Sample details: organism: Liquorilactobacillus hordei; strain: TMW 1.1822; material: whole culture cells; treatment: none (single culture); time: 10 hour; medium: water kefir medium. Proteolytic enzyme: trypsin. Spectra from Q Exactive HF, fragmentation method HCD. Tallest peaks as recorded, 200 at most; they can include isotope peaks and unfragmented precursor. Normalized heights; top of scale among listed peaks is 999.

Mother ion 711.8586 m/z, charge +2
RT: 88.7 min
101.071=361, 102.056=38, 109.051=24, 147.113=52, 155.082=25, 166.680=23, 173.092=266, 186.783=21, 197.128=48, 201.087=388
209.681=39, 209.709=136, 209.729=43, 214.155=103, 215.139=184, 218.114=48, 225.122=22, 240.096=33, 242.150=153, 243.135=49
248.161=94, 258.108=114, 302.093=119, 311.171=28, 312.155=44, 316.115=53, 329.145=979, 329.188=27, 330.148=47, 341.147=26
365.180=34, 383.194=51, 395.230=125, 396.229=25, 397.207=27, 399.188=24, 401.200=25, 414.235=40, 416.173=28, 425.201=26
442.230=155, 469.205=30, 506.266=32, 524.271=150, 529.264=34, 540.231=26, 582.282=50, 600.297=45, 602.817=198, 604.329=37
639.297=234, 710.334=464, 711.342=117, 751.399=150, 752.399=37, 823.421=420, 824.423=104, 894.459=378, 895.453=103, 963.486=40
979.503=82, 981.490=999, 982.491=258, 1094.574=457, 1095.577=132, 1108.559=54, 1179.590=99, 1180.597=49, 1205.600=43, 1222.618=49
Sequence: AEQLSALADEFTK
Estimated confidence: 99%
Lower-ranked matches: none in contention
Modified residues: none
Calculated monoisotopic mass: 1421.7038 Da
Protein match: Succinate-semialdehyde dehydrogenase (BSQ49_09755, A0A3Q8CAE4)
Precursor neutral mass: 1421.703 Da
Residues whose order the peaks leave open: A1-E2, L7-A8
Peak identities: y9 (981.490); b3 (329.145); y10 (1094.574); y7 (823.421); b2 (201.087); y8 (894.459); imm Q (101.071); a2 (173.092); y9 iso1 (982.491); y5 (639.297); y11-H2O²⁺ (602.817); b4 (442.230); QL internal (242.150); y4 (524.271); y10 iso1 (1095.577); y3 (395.230); EQ internal (258.108); y7 iso1 (824.423); QL-CO internal (214.155); y2 (248.161); ADE internal (316.115); y1 (147.113); b6-H2O (582.282); y11 (1222.618); b3 iso1 (330.148); b6 (600.297); y11-NH3 (1205.600); a4 (414.235); y9-H2O (963.486); imm E (102.056); b5 (529.264); EQ-H2O internal (240.096); y4-H2O (506.266); b4-NH3 (425.201)
Further peaks fit a co-eluting peptide: ELAEDIFETNIK, charge 2, m/z 711.36; its peaks: b2 (243.135); y5 (604.329); y6 (751.399); y9 (1108.559); y10 (1179.590)